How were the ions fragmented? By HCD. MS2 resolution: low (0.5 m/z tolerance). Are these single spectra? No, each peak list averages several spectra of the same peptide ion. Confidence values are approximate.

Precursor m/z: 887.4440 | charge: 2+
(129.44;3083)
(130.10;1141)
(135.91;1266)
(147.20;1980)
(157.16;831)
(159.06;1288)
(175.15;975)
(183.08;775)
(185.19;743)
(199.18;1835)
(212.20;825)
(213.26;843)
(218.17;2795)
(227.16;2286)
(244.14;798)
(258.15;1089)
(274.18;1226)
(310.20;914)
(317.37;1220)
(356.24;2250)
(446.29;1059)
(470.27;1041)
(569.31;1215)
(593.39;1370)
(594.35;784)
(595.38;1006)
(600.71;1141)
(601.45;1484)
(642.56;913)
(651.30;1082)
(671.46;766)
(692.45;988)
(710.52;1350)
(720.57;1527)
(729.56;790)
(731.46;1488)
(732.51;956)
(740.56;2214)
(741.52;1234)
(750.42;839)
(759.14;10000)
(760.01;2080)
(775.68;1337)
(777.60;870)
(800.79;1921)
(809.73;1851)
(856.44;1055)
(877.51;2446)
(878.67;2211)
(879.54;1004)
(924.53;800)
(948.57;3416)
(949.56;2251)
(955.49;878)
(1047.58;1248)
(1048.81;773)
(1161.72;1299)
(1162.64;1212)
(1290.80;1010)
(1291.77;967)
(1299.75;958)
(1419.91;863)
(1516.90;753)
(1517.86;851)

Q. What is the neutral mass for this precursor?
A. By the relation M = (m/z − 1.00728) × 2, M is 1772.873 Da.

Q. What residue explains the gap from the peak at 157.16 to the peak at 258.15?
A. The residue matching the gap of 100.99 is threonine (T), residue mass 101.05.

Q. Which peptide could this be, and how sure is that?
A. VGTPEENVAHFFEVAK
Confidence in the match: secure
Close rivals: none close

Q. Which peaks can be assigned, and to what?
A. 130.10 is y1-NH3; 147.20 is y1; 157.16 is b2; 218.17 is y2; 258.15 is b3; 317.37 is y3; 446.29 is y4; 593.39 is y5; 595.38 is b6-H2O; 710.52 is y12++; 729.56 is b13++; 740.56 is y6; 741.52 is y6 iso1; 759.14 is y13++; 809.73 is y14++; 877.51 is y7; 948.57 is y8; 949.56 is y8 iso1; 1047.58 is y9; 1161.72 is y10; 1290.80 is y11; 1291.77 is y11 iso1; 1516.90 is y13; 1517.86 is y13 iso1

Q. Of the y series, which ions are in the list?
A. y1, y2, y3, y4, y5, y6, y7, y8, y9, y10, y11, y12, y13 and y14.

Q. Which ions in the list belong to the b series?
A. b2, b3 and b13.

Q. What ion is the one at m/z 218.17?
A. That's y2 at m/z 218.17, in other words the last 2 residues (AK), charge 1+.